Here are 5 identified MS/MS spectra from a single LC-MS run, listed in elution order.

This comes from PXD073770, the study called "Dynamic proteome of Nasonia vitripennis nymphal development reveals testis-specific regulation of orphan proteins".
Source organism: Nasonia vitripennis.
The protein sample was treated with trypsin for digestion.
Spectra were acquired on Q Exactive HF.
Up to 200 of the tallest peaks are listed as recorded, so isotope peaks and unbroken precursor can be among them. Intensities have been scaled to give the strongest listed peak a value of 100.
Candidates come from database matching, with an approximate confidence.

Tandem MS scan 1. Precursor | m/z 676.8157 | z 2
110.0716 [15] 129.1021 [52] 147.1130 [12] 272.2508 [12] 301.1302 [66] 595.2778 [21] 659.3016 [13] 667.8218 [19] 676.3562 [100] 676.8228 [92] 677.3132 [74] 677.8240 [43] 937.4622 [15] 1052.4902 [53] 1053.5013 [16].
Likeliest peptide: YHDNKDFASQK (confidence 90%)
Fragment ions: y1 147.1130, y8 937.4622, y9 1052.4902, y10 2+ 595.2778, b2 301.1302, y1-H2O 129.1021, imm(H) 110.0716, y9 13C 1053.5013

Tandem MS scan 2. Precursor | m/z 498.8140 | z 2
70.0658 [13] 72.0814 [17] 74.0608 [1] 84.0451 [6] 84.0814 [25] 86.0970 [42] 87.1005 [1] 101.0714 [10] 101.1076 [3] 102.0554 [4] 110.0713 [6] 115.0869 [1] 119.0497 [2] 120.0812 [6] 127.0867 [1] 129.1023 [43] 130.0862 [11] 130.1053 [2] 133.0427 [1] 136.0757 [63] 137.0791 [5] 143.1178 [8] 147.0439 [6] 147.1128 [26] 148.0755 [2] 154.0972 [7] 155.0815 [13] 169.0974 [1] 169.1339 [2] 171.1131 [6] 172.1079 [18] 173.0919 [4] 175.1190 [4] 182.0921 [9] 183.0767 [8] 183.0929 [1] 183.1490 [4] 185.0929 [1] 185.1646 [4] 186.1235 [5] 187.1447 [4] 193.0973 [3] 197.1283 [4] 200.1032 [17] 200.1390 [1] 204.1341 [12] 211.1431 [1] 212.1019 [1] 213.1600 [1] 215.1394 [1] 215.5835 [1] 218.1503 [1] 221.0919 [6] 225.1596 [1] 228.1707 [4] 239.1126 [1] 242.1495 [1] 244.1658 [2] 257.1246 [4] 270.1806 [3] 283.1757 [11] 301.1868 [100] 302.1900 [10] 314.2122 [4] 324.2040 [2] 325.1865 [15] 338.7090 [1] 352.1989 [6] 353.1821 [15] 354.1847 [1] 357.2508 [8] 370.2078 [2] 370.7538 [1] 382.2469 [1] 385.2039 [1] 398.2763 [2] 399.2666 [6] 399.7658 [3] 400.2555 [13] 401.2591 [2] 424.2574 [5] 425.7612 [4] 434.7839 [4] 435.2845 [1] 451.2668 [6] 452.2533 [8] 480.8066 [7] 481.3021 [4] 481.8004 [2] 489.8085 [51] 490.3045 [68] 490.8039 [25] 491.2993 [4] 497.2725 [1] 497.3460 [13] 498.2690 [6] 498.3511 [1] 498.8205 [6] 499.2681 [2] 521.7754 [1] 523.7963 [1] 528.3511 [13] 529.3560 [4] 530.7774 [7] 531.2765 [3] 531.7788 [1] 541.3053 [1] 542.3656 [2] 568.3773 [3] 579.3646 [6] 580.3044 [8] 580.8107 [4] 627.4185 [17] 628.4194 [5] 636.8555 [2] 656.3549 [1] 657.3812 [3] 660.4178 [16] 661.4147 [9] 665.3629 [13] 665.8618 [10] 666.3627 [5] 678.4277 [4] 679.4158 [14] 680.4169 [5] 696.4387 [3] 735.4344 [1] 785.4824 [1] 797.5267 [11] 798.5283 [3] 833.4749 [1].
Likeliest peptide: QAGLVKVPGK (confidence 99%)
Fragment ions: y1 147.1128, y2 204.1341, y3 301.1868, y4 400.2555, y5 528.3511, y6 627.4185, y6 2+ 314.2122, y7 2+ 370.7538, y8 797.5267, y8 2+ 399.2666, y9 2+ 434.7839, b2 200.1032, b3 257.1246, b4 370.2078, b7 696.4387, b9 2+ 425.7612, y1-H2O 129.1023, y1-NH3 130.0862, y2-H2O 186.1235, y3-H2O 283.1757, y4-H2O 382.2469, b2-H2O 182.0921, b2-NH3 183.0767, b3-H2O 239.1126, b4-H2O 352.1989, b4-NH3 353.1821, b5-H2O 451.2668, b5-NH3 452.2533, b6-H2O 579.3646, b7-H2O 678.4277, b7-NH3 679.4158, a1 101.0714, a2 172.1079, p-H2O 2+ 489.8085, p-NH3 2+ 490.3045, int PG-CO 127.0867, int GL-CO 143.1178, int PG 155.0815, int VP-CO 169.1339, int GL 171.1131, int LV-CO 185.1646, int VP 197.1283, int LV 213.1600, int VK 228.1707, int AGL 242.1495, int GLV 270.1806, int GLVK 398.2763, imm(P) 70.0658, imm(V) 72.0814, imm(Q-NH3) 84.0451, imm(K-NH3) 84.0814, imm(L/I) 86.0970, imm(K) 101.1076, imm(L/I) 13C 87.1005, y1-H2O 13C 130.1053, y3 13C 302.1900, b4-NH3 13C 354.1847, y8 2+ 13C 399.7658, y4 13C 401.2591, y9 2+ 13C 435.2845, p-NH3 2+ 13C 490.8039, y5 13C 529.3560, y6 13C 628.4194, b7-NH3 13C 680.4169, y8 13C 798.5283

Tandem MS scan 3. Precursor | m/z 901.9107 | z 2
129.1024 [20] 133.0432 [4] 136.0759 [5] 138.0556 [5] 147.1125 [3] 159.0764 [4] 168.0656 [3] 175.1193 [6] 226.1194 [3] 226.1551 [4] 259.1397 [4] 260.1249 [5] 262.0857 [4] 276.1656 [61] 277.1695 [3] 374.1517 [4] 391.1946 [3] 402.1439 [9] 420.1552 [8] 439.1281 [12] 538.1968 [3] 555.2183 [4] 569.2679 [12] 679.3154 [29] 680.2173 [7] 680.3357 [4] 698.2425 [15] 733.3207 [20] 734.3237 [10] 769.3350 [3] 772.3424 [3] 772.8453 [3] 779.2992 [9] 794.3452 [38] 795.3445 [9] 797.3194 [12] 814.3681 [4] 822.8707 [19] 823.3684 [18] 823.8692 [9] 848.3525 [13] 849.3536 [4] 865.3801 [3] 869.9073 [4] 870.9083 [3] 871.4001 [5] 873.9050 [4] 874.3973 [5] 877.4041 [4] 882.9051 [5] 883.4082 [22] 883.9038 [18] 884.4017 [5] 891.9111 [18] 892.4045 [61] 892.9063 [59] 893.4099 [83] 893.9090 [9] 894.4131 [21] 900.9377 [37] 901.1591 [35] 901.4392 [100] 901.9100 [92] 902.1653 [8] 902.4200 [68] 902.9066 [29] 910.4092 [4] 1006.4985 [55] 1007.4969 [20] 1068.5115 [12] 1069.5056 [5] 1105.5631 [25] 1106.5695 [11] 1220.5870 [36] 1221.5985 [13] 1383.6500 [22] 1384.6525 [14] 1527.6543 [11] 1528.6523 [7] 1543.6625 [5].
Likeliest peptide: TGTC(+57.02)YDVIVDC(+57.02)KDTR (confidence 99%)
Fragment ions: y1 175.1193, y2 276.1656, y3 391.1946, y5 679.3154, y6 794.3452, y7 893.4099, y8 1006.4985, y9 1105.5631, y10 1220.5870, y11 1383.6500, y12 1543.6625, y12 2+ 772.3424, y13 2+ 822.8707, b2 159.0764, b3 260.1249, b4 420.1552, b6 698.2425, b7 797.3194, b8 910.4092, b13 1527.6543, y2-NH3 259.1397, y13-NH3 2+ 814.3681, b4-H2O 402.1439, b7-H2O 779.2992, b8-H2O 892.4045, p 2+ 901.9100, int TC(+57.02) 262.0857, int C(+57.02)YD 439.1281, int C(+57.02)YDV 538.1968, imm(C(cam)) 133.0432, imm(Y) 136.0759, y2 13C 277.1695, y12 2+ 13C 772.8453, y6 13C 795.3445, y13 2+ 13C 823.3684, y13 2+ 13C2 823.8692, y7 13C 894.4131, y8 13C 1007.4969, y9 13C 1106.5695, y10 13C 1221.5985, y11 13C 1384.6525, b13 13C 1528.6523

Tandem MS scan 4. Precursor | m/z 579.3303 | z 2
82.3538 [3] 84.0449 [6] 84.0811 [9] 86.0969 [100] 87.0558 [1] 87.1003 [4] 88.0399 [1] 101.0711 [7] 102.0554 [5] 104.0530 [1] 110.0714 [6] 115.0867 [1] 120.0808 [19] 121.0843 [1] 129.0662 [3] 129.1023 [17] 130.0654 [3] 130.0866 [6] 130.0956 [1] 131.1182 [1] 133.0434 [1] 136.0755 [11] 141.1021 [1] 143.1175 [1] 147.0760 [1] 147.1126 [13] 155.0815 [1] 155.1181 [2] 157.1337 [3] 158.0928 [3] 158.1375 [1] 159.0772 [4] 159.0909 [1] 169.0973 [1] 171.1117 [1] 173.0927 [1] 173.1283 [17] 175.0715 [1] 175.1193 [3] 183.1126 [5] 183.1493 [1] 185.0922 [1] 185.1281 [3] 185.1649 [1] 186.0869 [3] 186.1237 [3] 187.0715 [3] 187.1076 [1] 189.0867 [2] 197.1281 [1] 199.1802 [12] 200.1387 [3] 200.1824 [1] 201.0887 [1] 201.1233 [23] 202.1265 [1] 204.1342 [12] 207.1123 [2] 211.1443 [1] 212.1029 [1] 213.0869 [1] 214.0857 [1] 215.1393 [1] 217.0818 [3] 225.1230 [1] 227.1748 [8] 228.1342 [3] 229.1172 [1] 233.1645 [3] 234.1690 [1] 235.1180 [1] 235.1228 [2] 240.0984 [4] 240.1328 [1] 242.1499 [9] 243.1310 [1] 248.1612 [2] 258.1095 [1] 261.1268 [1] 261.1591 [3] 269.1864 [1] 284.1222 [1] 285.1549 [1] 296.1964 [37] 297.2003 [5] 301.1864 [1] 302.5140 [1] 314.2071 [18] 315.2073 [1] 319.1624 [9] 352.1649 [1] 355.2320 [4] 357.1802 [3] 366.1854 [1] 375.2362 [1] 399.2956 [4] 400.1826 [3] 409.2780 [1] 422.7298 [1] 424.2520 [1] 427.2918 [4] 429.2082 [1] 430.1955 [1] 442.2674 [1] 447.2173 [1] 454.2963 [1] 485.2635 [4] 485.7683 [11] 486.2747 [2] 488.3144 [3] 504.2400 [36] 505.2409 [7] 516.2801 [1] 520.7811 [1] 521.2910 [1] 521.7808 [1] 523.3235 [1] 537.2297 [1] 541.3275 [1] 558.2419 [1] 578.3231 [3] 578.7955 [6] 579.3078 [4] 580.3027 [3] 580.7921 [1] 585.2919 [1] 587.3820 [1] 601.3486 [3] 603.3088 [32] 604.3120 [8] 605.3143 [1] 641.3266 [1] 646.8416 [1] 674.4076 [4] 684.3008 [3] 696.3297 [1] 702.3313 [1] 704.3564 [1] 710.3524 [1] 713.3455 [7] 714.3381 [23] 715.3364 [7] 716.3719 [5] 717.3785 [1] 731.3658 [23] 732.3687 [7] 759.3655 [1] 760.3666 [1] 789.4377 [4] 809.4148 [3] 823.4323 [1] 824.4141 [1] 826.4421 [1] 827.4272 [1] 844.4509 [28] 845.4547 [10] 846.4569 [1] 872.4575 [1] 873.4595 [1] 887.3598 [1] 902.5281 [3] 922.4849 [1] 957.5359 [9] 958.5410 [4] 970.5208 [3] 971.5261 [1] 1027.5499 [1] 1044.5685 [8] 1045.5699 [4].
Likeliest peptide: LSLLQVGQDGK (confidence 99%)
Fragment ions: y1 147.1126, y2 204.1342, y3 319.1624, y4 447.2173, y5 504.2400, y6 603.3088, y7 731.3658, y7 2+ 366.1854, y8 844.4509, y8 2+ 422.7298, y9 957.5359, y10 1044.5685, b2 201.1233, b3 314.2071, b4 427.2918, y1-H2O 129.1023, y1-NH3 130.0866, y2-H2O 186.1237, y2-NH3 187.1076, y4-H2O 429.2082, y4-NH3 430.1955, y7-NH3 714.3381, y7-H2O 2+ 357.1802, y8-H2O 826.4421, y8-NH3 827.4272, y10-NH3 1027.5499, b2-H2O 183.1126, b3-H2O 296.1964, b4-H2O 409.2780, a2 173.1283, a4 399.2956, int GQ-CO 158.0928, int GQ 186.0869, int LL-CO 199.1802, int QV-CO 200.1387, int LL 227.1748, int QV 228.1342, int LQ 242.1499, int QVG 285.1549, int LLQ 355.2320, int VGQD 400.1826, int SLLQ 442.2674, imm(Q-NH3) 84.0449, imm(K-NH3) 84.0811, imm(L/I) 86.0969, imm(D) 88.0399, imm(Q) 101.0711, imm(L/I) 13C 87.1003, int LL-CO 13C 200.1824, b2 13C 202.1265, b3-H2O 13C 297.2003, b3 13C 315.2073, y5 13C 505.2409, y6 13C 604.3120, y6 13C2 605.3143, y7-NH3 13C 715.3364, y7 13C 732.3687, y8 13C 845.4547, y8 13C2 846.4569, y9 13C 958.5410, y10 13C 1045.5699

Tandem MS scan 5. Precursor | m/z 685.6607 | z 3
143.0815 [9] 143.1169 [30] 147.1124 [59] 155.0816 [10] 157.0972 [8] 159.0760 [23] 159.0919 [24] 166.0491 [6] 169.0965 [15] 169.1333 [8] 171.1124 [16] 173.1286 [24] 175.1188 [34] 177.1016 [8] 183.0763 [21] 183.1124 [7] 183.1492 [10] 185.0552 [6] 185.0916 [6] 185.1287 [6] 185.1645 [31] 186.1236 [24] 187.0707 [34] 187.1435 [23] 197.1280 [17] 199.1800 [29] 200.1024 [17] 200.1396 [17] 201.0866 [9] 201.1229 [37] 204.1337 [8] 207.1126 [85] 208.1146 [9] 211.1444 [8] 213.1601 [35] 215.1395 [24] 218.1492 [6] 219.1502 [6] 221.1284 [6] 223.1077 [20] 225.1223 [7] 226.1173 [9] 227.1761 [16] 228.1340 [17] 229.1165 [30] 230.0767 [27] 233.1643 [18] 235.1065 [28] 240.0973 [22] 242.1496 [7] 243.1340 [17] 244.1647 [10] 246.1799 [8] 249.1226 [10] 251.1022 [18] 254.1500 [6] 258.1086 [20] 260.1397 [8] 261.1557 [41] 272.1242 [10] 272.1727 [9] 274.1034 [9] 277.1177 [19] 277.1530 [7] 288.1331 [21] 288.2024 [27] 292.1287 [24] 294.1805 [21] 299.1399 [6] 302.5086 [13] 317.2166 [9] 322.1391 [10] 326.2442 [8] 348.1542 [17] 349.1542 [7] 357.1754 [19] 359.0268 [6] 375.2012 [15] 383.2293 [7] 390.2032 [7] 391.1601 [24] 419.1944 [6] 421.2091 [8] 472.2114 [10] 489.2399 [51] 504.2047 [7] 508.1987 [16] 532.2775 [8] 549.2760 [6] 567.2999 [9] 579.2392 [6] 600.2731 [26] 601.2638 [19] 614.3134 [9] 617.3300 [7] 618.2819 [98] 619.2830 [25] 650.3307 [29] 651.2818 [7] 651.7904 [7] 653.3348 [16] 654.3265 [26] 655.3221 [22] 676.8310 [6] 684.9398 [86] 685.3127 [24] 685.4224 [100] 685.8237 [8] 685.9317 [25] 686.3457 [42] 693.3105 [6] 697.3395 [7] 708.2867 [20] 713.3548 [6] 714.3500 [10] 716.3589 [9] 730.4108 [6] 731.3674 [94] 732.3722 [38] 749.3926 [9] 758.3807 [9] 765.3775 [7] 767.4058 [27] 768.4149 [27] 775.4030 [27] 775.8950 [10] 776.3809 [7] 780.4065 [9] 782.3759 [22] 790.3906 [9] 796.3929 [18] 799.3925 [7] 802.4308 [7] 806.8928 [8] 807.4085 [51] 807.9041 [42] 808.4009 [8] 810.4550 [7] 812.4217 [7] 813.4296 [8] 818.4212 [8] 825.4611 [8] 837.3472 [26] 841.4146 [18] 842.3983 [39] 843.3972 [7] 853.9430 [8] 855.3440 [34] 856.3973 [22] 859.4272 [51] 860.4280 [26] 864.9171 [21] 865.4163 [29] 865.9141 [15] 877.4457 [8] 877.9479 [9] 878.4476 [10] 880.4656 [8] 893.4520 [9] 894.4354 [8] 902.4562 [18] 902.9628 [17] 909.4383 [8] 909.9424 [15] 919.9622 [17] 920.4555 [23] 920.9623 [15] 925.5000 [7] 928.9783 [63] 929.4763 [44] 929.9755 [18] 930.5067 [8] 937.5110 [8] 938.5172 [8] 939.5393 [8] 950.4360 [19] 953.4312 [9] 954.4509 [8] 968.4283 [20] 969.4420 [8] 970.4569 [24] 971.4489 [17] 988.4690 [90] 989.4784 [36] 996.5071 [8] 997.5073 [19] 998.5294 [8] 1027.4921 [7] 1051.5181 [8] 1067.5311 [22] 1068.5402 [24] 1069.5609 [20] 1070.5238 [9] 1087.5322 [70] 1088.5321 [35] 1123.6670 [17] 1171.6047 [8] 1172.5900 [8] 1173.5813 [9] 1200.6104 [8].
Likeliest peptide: ADSYAAEFIVEQLENNGGK (confidence 99%)
Fragment ions: y1 147.1124, y2 204.1337, y3 261.1557, y4 375.2012, y5 489.2399, y6 618.2819, y7 731.3674, y8 859.4272, y9 988.4690, y10 1087.5322, y11 1200.6104, b2 187.0707, b3 274.1034, b5 508.1987, b6 579.2392, b7 708.2867, b8 855.3440, b9 968.4283, y2-H2O 186.1236, y5-NH3 472.2114, y6-H2O 600.2731, y6-NH3 601.2638, y7-H2O 713.3548, y7-NH3 714.3500, y7-H2O 2+ 357.1754, y8-H2O 841.4146, y8-NH3 842.3983, y8-H2O 2+ 421.2091, y9-H2O 970.4569, y10-NH3 1070.5238, y14-H2O 2+ 765.3775, b8-H2O 837.3472, b9-H2O 950.4360, a2 159.0760, int AAE 272.1242, int SYA 322.1391, int AEF 348.1542, int EFI 390.2032, int AAEF 419.1944, int AEF 13C 349.1542, y6 13C 619.2830, y7 13C 732.3722, y8-NH3 13C 843.3972, y8 13C 860.4280, y9 13C 989.4784, y10 13C 1088.5321